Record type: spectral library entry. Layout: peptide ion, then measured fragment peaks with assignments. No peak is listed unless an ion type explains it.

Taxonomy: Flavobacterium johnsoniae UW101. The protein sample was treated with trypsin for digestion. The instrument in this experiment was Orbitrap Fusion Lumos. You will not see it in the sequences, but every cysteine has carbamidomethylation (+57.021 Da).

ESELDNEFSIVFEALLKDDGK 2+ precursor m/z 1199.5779
1563.827   152 <y14-H2O>
1434.776   514 <y13>
1347.742   195 <y12>
1234.660   848 <y11>
1135.595   836 <y10>
1117.593   158 <y10-H2O>
988.527   425 <y9>
970.507   140 <y9-H2O>
859.483   556 <y8>
817.317   217 <b7>
799.308   533 <b7-H2O>
788.447   490 <y7>
675.364   729 <y6>
671.251   216 <b6-NH3>
657.354   222 <y6-H2O>
574.233   161 <b5>
562.281   999 <y5>
556.224   255 <b5-H2O>
544.270   235 <y5-H2O>
472.203   152 <int ELDN>
461.236   141 <int FEAL>
447.221   175 <int VFEA>
441.196   253 <b4-H2O>
434.186   777 <y4>
391.159   181 <int NEF>
359.155   203 <int KDD>
359.118   320 <int DNE>
348.154   265 <int FEA>
346.123   423 <b3>
328.113   803 <b3-H2O>
319.160   480 <y3>
277.116   232 <int EF>
244.092   168 <int NE>
243.133   333 <int EL>
217.080   217 <b2>
215.138   144 <int EL-CO>
204.133   378 <y2>
199.070   515 <b2-H2O>
Certainty: very strong

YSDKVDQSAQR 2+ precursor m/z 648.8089
1133.544   65 <y10>
1046.513   177 <y9>
931.487   131 <y8>
803.394   865 <y7>
708.314   76 <b6>
704.327   999 <y6>
687.298   28 <y6-NH3>
640.303   132 <prec-H2O++ iso1>
639.802   121 <prec-H2O++>
593.289   170 <b5>
589.301   405 <y5>
575.278   101 <b5-H2O>
572.274   83 <y5-NH3>
571.290   29 <y5-H2O>
567.278   206 <y10++>
565.295   32 <a5>
523.761   137 <y9++>
494.222   98 <b4>
476.210   30 <b4-H2O>
466.248   179 <y8++>
461.244   132 <y4>
430.227   46 <int SDKV>
374.212   57 <y3>
366.128   58 <b3>
348.117   63 <b3-H2O>
343.196   36 <int DKV>
331.159   67 <int SDK>
313.149   43 <int SDK-H2O>
303.176   31 <y2>
251.102   67 <b2>
244.128   203 <int DK>
223.107   102 <a2>
175.118   94 <y1>
136.075   238 <imm. Y>
Certainty: very strong

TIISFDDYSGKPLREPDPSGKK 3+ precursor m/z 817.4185
1408.778   27 <y13>
1223.664   222 <y11>
1206.648   38 <y11-NH3>
1143.570   99 <b21-H2O++>
1119.058   132 <y20++ iso1>
1118.554   66 <y20++>
1109.548   27 <y20-H2O++>
1062.517   141 <y19++ iso1>
1062.015   86 <y19++>
1053.514   35 <y19-NH3++>
1018.498   45 <y18++>
944.968   40 <y17++>
887.454   55 <y16++>
830.444   68 <y15++ iso1>
829.942   56 <y15++>
728.391   48 <y7>
708.363   185 <int PLREPD>
516.312   608 <y5>
498.301   65 <y5-H2O>
465.160   54 <int SFDD>
419.259   37 <y4>
378.128   43 <int FDD>
370.207   121 <int SGKP>
350.133   41 <int SFD>
332.228   53 <y3>
332.123   58 <int SFD-H2O>
328.222   29 <b3>
275.207   33 <y2>
273.155   63 <int SGK>
235.107   50 <int SF>
215.138   382 <b2>
207.112   94 <int SF-CO>
201.122   61 <int IS>
187.143   999 <a2>
186.123   112 <int GK>
173.128   27 <int IS-CO>
Certainty: very strong

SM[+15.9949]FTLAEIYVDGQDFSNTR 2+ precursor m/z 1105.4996
1828.864   42 <y16>
1727.811   83 <y15>
1614.723   284 <y14>
1543.692   216 <y13>
1525.682   73 <y13-H2O>
1414.651   346 <y12>
1301.566   717 <y11>
1138.504   370 <y10>
1039.438   398 <y9>
1022.415   50 <y9-NH3>
924.411   999 <y8>
907.387   48 <y8-NH3>
778.340   79 <b7-H2O>
739.333   105 <y6>
649.298   71 <b6-H2O>
624.307   540 <y5>
578.258   67 <b5-H2O>
483.188   110 <b4>
477.239   121 <y4>
465.178   262 <b4-H2O>
448.178   42 <int GQDF>
419.190   42 <b4-CH4SO>
382.141   106 <b3>
373.182   63 <y3-NH3>
318.144   41 <b3-CH4SO>
314.170   72 <int LAE>
295.110   76 <int M[+15.9949]F>
286.176   46 <int TLA>
276.166   46 <y2>
268.164   45 <int TLA-H2O>
249.122   77 <int FT>
235.074   396 <b2>
201.086   69 <int AE>
185.127   39 <int LA>
175.118   118 <y1>
Certainty: very strong

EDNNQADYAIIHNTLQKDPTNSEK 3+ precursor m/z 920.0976
1511.733   145 <y13>
1494.717   50 <y13-NH3>
1374.676   153 <y12>
1260.633   99 <y11>
1159.588   94 <y10>
1080.037   109 <y19++ iso1>
1079.528   58 <y19++>
1046.504   85 <y9>
1044.015   89 <y18++>
1029.480   95 <y9-NH3>
986.504   51 <y17++>
918.446   155 <y8>
905.475   64 <y16++ iso1>
904.973   53 <y16++>
812.912   76 <y14++>
790.353   180 <y7>
756.373   148 <y13++>
675.327   999 <y6>
658.305   93 <y6-NH3>
657.317   112 <y6-H2O>
583.206   91 <b5-H2O>
578.276   65 <y5>
529.222   58 <int PTNSE>
477.227   81 <y4>
473.160   76 <b4>
466.239   48 <int IHNT>
463.216   100 <int DYAI>
456.134   67 <b4-NH3>
455.150   122 <b4-H2O>
421.169   142 <int ADYA>
363.185   100 <y3>
359.117   58 <b3>
350.133   214 <int ADY>
341.107   118 <b3-H2O>
313.149   51 <int PTN>
279.096   77 <int DY>
252.108   103 <int HN>
251.149   59 <int IH>
245.076   80 <b2>
230.076   65 <int DN>
229.092   64 <int NN>
227.065   149 <b2-H2O>
Certainty: very strong